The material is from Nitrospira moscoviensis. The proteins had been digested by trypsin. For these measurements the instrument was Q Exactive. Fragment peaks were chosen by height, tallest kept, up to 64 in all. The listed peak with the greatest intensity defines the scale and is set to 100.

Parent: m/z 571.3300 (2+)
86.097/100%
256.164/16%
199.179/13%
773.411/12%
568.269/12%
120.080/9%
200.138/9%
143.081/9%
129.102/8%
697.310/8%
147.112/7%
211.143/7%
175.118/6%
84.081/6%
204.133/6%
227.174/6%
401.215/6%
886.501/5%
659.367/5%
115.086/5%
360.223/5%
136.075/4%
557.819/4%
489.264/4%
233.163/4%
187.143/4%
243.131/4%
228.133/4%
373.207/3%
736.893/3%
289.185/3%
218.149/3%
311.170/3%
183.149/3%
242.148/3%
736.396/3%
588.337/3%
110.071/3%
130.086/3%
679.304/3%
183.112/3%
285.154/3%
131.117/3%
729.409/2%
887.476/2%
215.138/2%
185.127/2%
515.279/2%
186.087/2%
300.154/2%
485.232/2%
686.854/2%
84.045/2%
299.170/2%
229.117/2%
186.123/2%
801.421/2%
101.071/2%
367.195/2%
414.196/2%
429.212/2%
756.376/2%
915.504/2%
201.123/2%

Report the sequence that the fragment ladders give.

For precursor m/z 571.3300 and charge 2+: neutral mass 1140.645 Da.

The y-ion series, read from the C-terminus, with a start of 19.018 (water plus a proton):
y1 147.112: +128.094 = K
y2 218.149: +71.037 = A
y3 289.185: +71.036 = A
y4 360.223: +71.038 = A
y5 489.264: +129.041 = E
y6 588.337: +99.073 = V
y7 659.367: +71.030 = A
y8 773.411: +114.044 = N
y9 886.501: +113.090 = L/I
Subtract the last y ion from the whole peptide (MH+): 255.15 = a mass that would fit R + V

b series (read from the N-terminus; start 1.007, a proton):
b2 143.081: +142.074 = perhaps A + A
b3 256.164: +113.083 = L/I

Putting the steps together: <142.074>LLNAVEAAAK. This is not a full sequence. Read L as L or I.

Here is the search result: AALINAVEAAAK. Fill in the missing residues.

AA weighs 142.074, for the gap of 142.074.
Peptide mass: 1140.650 Da (calculated).

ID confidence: 0.99
Marked peaks:
- Imm-E-H2O, 84.045
- Imm-K-NH3, 84.081
- Imm-L/I, 86.097
- a2, 115.086
- y1-H2O, 129.102
- y1-NH3, 130.086
- b2, 143.081
- y1, 147.112
- int(AL), 185.127
- int(NA), 186.087
- int(LI-CO), 199.179
- y2-H2O, 200.138
- y2-NH3, 201.123
- y2, 218.149
- int(LI), 227.174
- int(IN), 228.133
- int(VE), 229.117
- b3, 256.164
- int(NAV), 285.154
- y3, 289.185
- int(INA), 299.170
- int(AVE), 300.154
- y4, 360.223
- int(NAVE), 414.196
- y5, 489.264
- y6, 588.337
- y7, 659.367
- y8, 773.411
- y9, 886.501